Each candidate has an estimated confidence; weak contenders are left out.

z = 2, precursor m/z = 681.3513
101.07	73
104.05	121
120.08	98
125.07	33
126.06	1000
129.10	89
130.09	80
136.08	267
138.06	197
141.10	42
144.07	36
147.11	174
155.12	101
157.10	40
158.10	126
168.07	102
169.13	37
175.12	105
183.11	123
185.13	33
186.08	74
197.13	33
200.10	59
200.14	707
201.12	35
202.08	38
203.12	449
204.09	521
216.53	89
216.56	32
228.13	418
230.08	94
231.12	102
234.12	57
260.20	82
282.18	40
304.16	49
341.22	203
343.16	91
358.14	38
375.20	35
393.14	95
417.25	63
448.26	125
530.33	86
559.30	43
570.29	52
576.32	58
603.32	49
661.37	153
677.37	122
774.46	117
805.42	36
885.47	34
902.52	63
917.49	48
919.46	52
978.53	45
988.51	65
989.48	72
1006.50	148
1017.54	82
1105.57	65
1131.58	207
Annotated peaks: 101.07 = Q immonium | 104.05 = M immonium | 175.12 = y_1 | 203.12 = a_2 | 231.12 = b_2 | 304.16 = y_2 | 358.14 = int. NDQ | 417.25 = y_3 | 530.33 = y_4 | 661.37 = y_5 | 774.46 = y_6 | 902.52 = y_7 | 1017.54 = y_8 | 1131.58 = y_9
Candidate peptides:
  MVNDQLMLLER - 99%
Molecular formula: C57H100N16O18S2 | Theoretical neutral mass: 1360.6843 Da | Error: +2.8 ppm | Explained intensity: 21% | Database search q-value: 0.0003 | Taxon: Mus musculus | Measured neutral mass: 1360.688 Da | Order not shown by the fragments: M1-V2

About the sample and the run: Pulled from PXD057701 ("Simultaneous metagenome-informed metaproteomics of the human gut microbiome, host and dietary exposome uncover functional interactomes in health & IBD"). Species in the dataset: Homo sapiens and Mus musculus. Cleaved with trypsin. The fragmentation method was HCD.